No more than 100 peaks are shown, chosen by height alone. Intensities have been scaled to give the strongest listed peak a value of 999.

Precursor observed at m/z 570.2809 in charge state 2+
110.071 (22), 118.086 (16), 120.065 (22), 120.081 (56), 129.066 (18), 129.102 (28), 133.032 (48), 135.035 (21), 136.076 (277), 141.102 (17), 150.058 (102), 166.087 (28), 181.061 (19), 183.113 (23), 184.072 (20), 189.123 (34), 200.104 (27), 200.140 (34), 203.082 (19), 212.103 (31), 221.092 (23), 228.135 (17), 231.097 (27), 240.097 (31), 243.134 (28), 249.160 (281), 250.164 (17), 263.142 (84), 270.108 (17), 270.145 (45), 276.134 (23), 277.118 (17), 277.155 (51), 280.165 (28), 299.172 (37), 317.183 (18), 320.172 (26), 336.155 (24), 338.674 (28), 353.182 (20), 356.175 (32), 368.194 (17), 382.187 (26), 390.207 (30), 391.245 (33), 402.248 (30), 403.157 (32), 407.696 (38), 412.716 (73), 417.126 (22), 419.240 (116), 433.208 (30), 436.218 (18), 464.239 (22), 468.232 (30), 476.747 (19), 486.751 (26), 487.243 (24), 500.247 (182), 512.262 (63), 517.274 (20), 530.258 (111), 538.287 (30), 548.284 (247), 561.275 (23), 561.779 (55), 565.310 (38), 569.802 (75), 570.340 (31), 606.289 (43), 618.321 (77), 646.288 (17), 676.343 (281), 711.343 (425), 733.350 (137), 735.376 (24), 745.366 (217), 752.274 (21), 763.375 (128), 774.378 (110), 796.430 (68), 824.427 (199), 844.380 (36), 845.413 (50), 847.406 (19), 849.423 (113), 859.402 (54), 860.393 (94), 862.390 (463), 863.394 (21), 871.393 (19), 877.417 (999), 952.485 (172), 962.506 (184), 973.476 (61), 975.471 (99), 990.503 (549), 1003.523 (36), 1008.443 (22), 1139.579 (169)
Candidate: RYVEQSNLM
Probability: 0.99
Could also be: n/a
Elemental formula: C48H78N14O16S
Calculated monoisotopic mass: 1138.5441 Da
Matched intensity: 46%
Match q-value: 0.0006
Source protein: FK506-binding protein 15 (FKBP15, Q5T1M5)
Location: 604-612
Stretches of unproven order: R1-Y2
Annotated peaks: imm Y at 136.076; y1 at 150.058; int. NL-CO at 200.140; int. NL at 228.135; y2 at 263.142; b2 at 320.172; b5^2 at 338.674; b6^2 at 382.187; a3 at 391.245; b3 at 419.240; b8-H2O^2 at 486.751; b8-NH3^2 at 487.243; b4 at 548.284; precursor-H2O^2 at 561.275; b5 at 676.343; a6 at 735.376; b6-H2O at 745.366; b6 at 763.375; a7 at 849.423; b7-H2O at 859.402; b7-NH3 at 860.393; b7 at 877.417; a8 at 962.506; b8-NH3 at 973.476; b8 at 990.503

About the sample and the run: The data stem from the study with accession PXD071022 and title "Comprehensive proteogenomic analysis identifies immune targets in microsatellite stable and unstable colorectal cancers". The analysed material came from Homo sapiens. Experimental condition: material: primary tumor tissue (large intestine); clinical group: colorectal adenocarcinoma; extract: HLA class I peptides (W6/32 immunoprecipitation). Sample preparation did not include digestion with a protease. The instrument used was Orbitrap Ascend.